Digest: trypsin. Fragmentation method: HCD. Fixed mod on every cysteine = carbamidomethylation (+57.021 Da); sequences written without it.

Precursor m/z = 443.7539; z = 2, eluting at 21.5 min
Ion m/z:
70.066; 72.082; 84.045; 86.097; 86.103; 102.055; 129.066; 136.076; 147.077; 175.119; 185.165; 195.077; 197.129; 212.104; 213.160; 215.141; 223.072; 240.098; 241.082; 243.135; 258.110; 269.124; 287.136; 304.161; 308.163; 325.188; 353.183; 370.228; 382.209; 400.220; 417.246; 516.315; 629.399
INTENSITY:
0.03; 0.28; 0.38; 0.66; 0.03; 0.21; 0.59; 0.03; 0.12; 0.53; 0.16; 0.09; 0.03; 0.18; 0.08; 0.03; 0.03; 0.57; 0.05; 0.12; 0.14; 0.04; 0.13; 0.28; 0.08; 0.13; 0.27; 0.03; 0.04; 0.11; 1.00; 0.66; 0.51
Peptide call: EQLVLER (0.99)
Modifications: none; Molecular formula: C38H67N11O13; Monoisotopic mass: 885.4920 Da
Peak labels: 175.119: y1, 304.161: y2, 417.246: y3, 516.315: y4, 629.399: y5, 258.110: b2, 287.136: y2-NH3, 400.220: y3-NH3, 370.228: y6-H2O++, 240.098: b2-H2O, 241.082: b2-NH3, 353.183: b3-H2O, 102.055: a1, 185.165: LV-CO internal, 213.160: LV internal, 215.141: LE-CO internal, 243.135: LE internal, 72.082: V immonium, 84.045: E-H2O immonium, 86.097: L/I immonium